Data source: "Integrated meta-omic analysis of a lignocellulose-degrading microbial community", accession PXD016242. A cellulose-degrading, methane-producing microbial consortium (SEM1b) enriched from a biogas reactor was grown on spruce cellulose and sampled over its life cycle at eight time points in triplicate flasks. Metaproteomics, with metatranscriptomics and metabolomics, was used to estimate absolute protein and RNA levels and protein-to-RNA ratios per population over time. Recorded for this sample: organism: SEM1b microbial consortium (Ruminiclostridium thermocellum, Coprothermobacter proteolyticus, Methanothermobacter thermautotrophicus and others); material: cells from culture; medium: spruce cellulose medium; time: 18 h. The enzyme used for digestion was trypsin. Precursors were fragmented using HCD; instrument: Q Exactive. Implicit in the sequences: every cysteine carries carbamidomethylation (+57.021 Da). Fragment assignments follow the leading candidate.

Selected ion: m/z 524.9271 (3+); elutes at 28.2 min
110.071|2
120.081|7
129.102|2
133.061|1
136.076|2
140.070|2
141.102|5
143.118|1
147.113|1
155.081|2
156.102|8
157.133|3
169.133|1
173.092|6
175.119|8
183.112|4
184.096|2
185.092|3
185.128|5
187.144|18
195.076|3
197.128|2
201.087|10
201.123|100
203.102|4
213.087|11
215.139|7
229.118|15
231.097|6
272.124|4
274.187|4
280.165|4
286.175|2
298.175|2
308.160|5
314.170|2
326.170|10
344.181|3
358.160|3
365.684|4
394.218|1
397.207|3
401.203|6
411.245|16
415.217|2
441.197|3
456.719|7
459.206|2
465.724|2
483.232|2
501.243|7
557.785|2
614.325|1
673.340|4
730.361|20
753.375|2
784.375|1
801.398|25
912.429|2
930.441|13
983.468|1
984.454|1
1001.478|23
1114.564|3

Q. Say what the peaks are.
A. 175.119 (y1 +R), 274.187 (y2 +V), 411.245 (y3 +H), 673.340 (y5 +FD), 730.361 (y6 +G), 365.684 (y6^2), 801.398 (y7 +A), 401.203 (y7^2), 930.441 (y8 +E), 465.724 (y8^2), 1001.478 (y9 +A), 501.243 (y9^2), 1114.564 (y10 +I), 557.785 (y10^2), 229.118 (b2 +DI), 358.160 (b3 +E), 459.206 (b4 +T), 394.218 (y3-17), 784.375 (y7-17), 912.429 (y8-18), 456.719 (y8-18^2), 983.468 (y9-18), 984.454 (y9-17), 441.197 (b4-18), 201.123 (a2), 157.133 (internal-IA-28), 173.092 (internal-AE-28), 185.128 (internal-IA), 187.144 (internal-TI-28), 197.128 (internal-TI-18), 201.087 (internal-AE), 203.102 (internal-ET-28), 213.087 (internal-ET-18), 215.139 (internal-TI), 231.097 (internal-ET), 272.124 (internal-AEA), 286.175 (internal-TIA), 314.170 (internal-IAE), 326.170 (internal-IET-18), 344.181 (internal-IET), 415.217 (internal-ETIA), 110.071 (imm(H)), 120.081 (imm(F))

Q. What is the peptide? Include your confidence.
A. DIETIAEAGFDHVR, 99%

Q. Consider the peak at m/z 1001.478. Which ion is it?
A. The signal at m/z 1001.478 corresponds to y9, namely the last 9 residues (AEAGFDHVR), charge 1+.

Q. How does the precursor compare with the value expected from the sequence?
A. A theoretical m/z of 524.9266 puts the error at +0.9 ppm.